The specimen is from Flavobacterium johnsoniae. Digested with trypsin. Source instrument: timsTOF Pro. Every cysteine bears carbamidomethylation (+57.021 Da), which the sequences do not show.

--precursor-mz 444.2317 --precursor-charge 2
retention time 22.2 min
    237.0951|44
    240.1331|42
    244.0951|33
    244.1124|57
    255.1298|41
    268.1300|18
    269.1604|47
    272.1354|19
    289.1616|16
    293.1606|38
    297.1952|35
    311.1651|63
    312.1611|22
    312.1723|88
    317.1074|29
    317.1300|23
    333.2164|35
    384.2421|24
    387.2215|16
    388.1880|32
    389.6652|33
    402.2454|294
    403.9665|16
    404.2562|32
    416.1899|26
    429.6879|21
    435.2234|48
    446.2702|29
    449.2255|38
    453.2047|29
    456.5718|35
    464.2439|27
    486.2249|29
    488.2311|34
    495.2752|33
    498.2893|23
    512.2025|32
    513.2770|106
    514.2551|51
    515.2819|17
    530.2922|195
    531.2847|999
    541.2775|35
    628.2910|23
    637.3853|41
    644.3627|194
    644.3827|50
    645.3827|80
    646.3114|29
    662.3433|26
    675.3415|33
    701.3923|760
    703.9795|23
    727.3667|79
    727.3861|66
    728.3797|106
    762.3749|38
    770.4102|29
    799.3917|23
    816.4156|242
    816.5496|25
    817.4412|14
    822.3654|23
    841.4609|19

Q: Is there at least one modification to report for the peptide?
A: Yes, the peptide is modified: deamidation on N2.

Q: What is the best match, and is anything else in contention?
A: AN(deam)GIELNR
ID confidence: 0.99

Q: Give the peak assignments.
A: [(531.2847, "y4+"), (701.3923, "y6+"), (402.2454, "y3+"), (816.4156, "y7+"), (644.3627, "y5+"), (513.2770, "y4-H2O+"), (514.2551, "y4-NH3+"), (435.2234, "p-H2O++"), (244.0951, "b3+"), (486.2249, "b5+"), (799.3917, "y7-NH3+"), (272.1354, "y2-NH3+"), (289.1616, "y2+")]

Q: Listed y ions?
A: y2, y3, y4, y5, y6 and y7.

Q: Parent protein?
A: Large ribosomal subunit protein bL20 (rplT, A5FP04), residues 85 to 92.